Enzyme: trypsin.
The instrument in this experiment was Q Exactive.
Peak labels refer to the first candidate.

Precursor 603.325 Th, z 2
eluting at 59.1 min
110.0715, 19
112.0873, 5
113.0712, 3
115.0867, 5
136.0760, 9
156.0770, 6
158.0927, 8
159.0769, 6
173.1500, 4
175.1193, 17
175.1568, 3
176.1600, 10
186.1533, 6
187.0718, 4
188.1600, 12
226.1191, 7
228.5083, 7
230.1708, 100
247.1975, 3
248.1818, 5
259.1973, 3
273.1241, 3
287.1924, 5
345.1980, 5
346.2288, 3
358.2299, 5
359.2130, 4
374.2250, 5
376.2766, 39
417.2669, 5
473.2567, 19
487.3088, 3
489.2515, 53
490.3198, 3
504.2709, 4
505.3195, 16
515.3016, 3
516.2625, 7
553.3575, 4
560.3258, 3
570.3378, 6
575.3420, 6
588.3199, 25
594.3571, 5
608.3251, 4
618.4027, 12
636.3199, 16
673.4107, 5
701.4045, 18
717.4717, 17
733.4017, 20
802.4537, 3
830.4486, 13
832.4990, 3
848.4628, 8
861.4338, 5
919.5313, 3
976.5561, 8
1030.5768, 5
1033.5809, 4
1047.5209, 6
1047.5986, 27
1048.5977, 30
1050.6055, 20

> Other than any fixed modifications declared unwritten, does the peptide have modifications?
Yes, the peptide bears a TMT 6/10/11-plex tag on the N-terminus.

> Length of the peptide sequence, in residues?
Length: 8 residues.

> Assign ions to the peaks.
112.0873: imm(R-NH3) | 136.0760: imm(Y) | 158.0927: y1-NH3 | 175.1193: y1 | 230.1708: intact tag | 358.2299: b1 | 473.2567: b2 | 570.3378: y5 | 608.3251: a3 | 636.3199: b3 | 733.4017: y6 | 861.4338: b5

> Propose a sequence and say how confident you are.
* [TMT6plex]-QDYPQLGR: 98%

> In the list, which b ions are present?
b1, b2, b3 and b5.

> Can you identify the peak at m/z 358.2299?
m/z 358.2299 represents b1, namely the first residue (Q), charge 1+.

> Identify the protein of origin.
Eukaryotic peptide chain release factor GTP-binding subunit (SUP35, P05453), residues 658 to 665.

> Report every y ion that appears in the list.
y1, y5 and y6.